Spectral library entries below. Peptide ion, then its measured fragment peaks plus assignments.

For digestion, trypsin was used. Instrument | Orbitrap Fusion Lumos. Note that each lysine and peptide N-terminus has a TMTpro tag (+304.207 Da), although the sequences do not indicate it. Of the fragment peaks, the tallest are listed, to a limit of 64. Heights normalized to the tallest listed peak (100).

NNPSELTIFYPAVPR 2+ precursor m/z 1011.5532
136.149[8.7]
226.822[100.0]
243.389[7.7]
266.880[8.5]
272.172[13.5] y2+
419.258[16.8] b1+
477.036[11.2]
533.300[30.1] b2+
539.329[18.3] y5+
667.412[8.3]
745.389[13.7]
846.426[14.8] b5+
1003.544[29.9]
1063.581[10.9]
1064.601[17.2]
1177.683[9.8]
1320.710[11.1] b9+
1321.699[12.9]
1490.806[52.8]
1604.853[19.0]
1850.970[11.5]
1861.953[27.4]
1863.961[34.9]
1865.984[12.8]
1866.990[22.1]
1867.986[67.5]
Reliability: confident

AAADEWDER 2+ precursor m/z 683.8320
159.092[5.7] immonium W
175.119[18.6] y1+
226.822[10.5]
230.170[2.6]
232.177[2.6]
233.186[1.8]
245.077[2.9] DE internal
269.125[3.3]
286.151[3.6] y2-H2O+
287.134[5.1] y2-NH3+
304.161[100.0] y2+
305.215[2.9] cleaved tag
314.146[1.4]
348.258[4.6] a1+
355.069[2.3]
359.029[5.0]
376.253[11.2] b1+
384.152[2.1]
387.151[1.3] AADE internal
402.162[3.3] y3-NH3+
413.146[1.1] DEW-H2O internal
419.189[2.6] y3+
419.298[1.1] a2+
429.088[1.8]
431.156[1.4] DEW internal
447.291[7.2] b2+
472.218[1.3]
518.328[6.2] b3+
571.215[1.9]
588.243[1.8] y4-NH3+
605.268[14.8] y4+
622.384[1.1]
633.354[22.4] b4+
716.297[3.3] y5-H2O+
734.311[43.6] y5+
734.400[2.9] a5+
762.397[20.8] b5+
832.312[1.4] y6-NH3+
849.336[3.1] y6+
902.363[1.7] y7-H2O+
904.365[1.8]
908.381[1.5]
920.373[3.8] y7+
920.483[2.3] a6+
934.450[1.2]
948.471[3.2] b6+
991.411[7.7] y8+
1031.406[1.1]
1062.442[4.3]
1063.502[25.1] b7+
1134.481[2.5]
1135.485[2.9]
1137.490[3.2]
1188.498[5.3]
1189.496[7.4]
1192.537[2.1] b8+
1193.521[2.4]
1194.515[8.0]
1205.519[55.7]
1207.519[59.3]
1211.538[55.7]
1233.515[3.3]
1236.519[5.5]
1240.541[2.9]
Reliability: confident